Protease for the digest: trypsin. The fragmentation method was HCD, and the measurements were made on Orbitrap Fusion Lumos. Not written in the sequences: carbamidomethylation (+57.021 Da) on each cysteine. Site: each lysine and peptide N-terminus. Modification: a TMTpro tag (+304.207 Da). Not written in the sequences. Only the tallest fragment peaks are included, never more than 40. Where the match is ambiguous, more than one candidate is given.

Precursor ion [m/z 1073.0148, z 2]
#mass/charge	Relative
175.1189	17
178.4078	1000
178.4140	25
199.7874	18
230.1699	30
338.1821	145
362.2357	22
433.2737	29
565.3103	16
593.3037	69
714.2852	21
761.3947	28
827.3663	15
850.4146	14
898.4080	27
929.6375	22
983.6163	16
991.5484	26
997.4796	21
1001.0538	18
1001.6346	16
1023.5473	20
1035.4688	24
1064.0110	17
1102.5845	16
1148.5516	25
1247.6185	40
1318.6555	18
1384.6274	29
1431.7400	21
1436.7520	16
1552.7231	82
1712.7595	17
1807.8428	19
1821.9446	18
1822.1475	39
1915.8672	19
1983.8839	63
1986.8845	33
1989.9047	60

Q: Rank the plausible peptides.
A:
  GACPAGGCLVALTCDYR | very high, 99%

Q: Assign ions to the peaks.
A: y2 (338.1821); y14 (1552.7231); b3 (593.3037); b10 (1247.6185); b2 (433.2737); y12 (1384.6274); b5 (761.3947); y7 (898.4080); b9 (1148.5516); b8 (1035.4688); b1 (362.2357); b12 (1431.7400); y5 (714.2852); y8 (997.4796); b15 (1807.8428); b11 (1318.6555); y15 (1712.7595); y1 (175.1189); p-H2O++ (1064.0110); a3 (565.3103); y6 (827.3663)

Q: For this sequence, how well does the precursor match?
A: The deviation from the calculated m/z of 1073.0142 is +0.6 ppm.

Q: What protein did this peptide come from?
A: Enoyl-CoA delta isomerase 1, mitochondrial (ECI1, P42126), residues 148 to 164.